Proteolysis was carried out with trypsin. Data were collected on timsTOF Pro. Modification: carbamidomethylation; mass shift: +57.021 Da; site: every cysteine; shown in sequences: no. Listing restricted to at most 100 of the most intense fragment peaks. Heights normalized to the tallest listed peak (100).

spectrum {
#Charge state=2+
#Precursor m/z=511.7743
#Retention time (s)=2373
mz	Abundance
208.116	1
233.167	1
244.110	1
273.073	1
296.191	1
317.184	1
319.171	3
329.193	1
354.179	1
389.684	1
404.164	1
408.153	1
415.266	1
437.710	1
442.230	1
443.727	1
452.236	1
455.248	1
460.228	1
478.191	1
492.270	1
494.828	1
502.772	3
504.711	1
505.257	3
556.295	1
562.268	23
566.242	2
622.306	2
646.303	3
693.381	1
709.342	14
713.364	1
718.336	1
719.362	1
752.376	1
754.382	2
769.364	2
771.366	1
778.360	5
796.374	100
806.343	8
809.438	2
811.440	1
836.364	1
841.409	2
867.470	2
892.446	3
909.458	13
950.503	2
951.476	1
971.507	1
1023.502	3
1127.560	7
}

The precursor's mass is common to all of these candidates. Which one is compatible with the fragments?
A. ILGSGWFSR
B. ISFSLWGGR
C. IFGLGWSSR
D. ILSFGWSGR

D - ILSFGWSGR. Count of matched b and y ions: 2 for A, 1 for B, 1 for C and 6 for D.

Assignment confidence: firm, 99%
Annotated peaks: 244.110 = internal GW; 296.191 = b3-18; 319.171 = y3; 389.684 = y7-18(2+); 502.772 = precursor-18(2+); 505.257 = y4; 562.268 = y5; 709.342 = y6; 778.360 = y7-18; 796.374 = y7; 892.446 = y8-17; 909.458 = y8